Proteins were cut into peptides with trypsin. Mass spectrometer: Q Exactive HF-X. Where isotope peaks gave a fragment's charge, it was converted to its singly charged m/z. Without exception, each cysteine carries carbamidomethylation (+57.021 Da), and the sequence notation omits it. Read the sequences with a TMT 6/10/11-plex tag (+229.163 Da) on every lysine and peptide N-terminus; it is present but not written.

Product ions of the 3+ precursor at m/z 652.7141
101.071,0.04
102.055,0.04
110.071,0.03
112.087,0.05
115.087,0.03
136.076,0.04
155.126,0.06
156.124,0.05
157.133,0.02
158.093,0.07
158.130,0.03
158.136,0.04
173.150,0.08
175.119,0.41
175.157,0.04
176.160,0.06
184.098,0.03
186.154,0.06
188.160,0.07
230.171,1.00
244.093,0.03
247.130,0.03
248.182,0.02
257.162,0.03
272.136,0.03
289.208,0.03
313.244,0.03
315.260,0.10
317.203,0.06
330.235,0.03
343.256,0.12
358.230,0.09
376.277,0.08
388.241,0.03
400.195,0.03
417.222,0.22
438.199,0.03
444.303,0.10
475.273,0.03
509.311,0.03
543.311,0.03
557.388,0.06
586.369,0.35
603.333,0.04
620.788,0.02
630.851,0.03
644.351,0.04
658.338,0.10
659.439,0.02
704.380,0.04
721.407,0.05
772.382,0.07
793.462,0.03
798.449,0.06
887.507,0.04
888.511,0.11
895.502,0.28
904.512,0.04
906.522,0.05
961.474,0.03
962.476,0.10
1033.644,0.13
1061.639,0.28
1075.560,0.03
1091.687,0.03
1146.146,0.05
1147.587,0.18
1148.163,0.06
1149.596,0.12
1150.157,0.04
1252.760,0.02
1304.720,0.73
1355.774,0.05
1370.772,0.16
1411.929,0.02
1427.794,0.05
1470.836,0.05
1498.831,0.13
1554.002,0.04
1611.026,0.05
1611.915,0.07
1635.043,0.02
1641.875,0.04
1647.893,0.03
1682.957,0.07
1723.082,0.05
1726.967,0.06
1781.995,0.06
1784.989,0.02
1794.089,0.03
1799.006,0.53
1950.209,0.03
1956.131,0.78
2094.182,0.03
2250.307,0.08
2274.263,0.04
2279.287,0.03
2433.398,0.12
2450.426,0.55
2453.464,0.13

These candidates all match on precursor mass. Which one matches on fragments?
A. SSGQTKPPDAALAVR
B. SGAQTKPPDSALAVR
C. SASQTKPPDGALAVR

C, SASQTKPPDGALAVR. Matches (b and y ions) = 7 for A, 7 for B and 16 for C.

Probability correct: 99%
Peak annotations:
* 101.07 = immonium Q
* 112.09 = immonium R-NH3
* 158.09 = y1-NH3
* 175.12 = y1
* 230.17 = cleaved tag
* 244.09 = int(DGA)
* 257.16 = y2-NH3
* 289.21 = a1
* 317.20 = b1
* 388.24 = b2
* 438.20 = int(PPDGA)
* 475.27 = b3
* 586.37 = y6
* 603.33 = b4
* 704.38 = b5
* 798.45 = y8
* 895.50 = y9
* 1033.64 = a6
* 1061.64 = b6
* 1252.76 = y10
* 1370.77 = b9
* 1427.79 = b10
* 1470.84 = a11
* 1498.83 = b11
* 1611.92 = b12
* 1682.96 = b13
* 1956.13 = precursor